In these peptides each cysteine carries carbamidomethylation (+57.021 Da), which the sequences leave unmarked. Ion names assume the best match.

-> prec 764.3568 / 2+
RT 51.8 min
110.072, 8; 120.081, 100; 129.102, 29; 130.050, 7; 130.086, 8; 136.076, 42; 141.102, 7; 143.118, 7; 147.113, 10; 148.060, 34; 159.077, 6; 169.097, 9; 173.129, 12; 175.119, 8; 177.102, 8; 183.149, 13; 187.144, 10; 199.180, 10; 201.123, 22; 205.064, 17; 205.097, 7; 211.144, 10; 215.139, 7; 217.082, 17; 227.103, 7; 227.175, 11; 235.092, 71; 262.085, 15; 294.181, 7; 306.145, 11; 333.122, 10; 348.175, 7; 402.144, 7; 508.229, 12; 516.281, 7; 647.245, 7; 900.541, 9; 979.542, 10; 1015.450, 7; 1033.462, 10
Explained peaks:
120.081	immonium F
130.050	y(1)-H2O
148.060	y(1)
159.077	int. AS
173.129	int. LS-CO
177.102	int. GF-CO
183.149	int. PL-CO
187.144	int. LT-CO
201.123	int. LS
205.064	b(2)
205.097	int. GF
211.144	int. PL
215.139	int. LT
217.082	y(2)-H2O
235.092	y(2)
262.085	b(3)
306.145	int. TGF
333.122	b(4)
348.175	y(3)
402.144	b(5)-H2O
516.281	int. PLTGF
647.245	b(8)-H2O
1015.450	b(12)-H2O
1033.462	b(12)
Best hit: M(ox)GGASASSPLTGFLSE [90%]
Modifications: oxidation on M1
Elemental formula: C64H102N16O25S
Calculated mass: 1526.6923 Da
Precursor error: +4.4 ppm
Organism: Roseburia intestinalis

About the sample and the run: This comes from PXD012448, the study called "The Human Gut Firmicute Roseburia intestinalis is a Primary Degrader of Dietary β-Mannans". The specimen is from Roseburia intestinalis L1-82. Mid-exponential cultures; bead-beating lysis, TCA precipitation, SDS-PAGE cut into five slices, in-gel tryptic digestion, C18 ZipTip desalting; nanoLC-MS/MS on Q Exactive; MaxQuant label-free quantification. Experimental condition: strain: L1-82; genome: PRJNA30005; medium: YCFA with 0.5% acetylated galactoglucomannan; time: mid-exponential phase. Cleavage enzyme: trypsin. Instrument used: Q Exactive. Fragmentation used: HCD.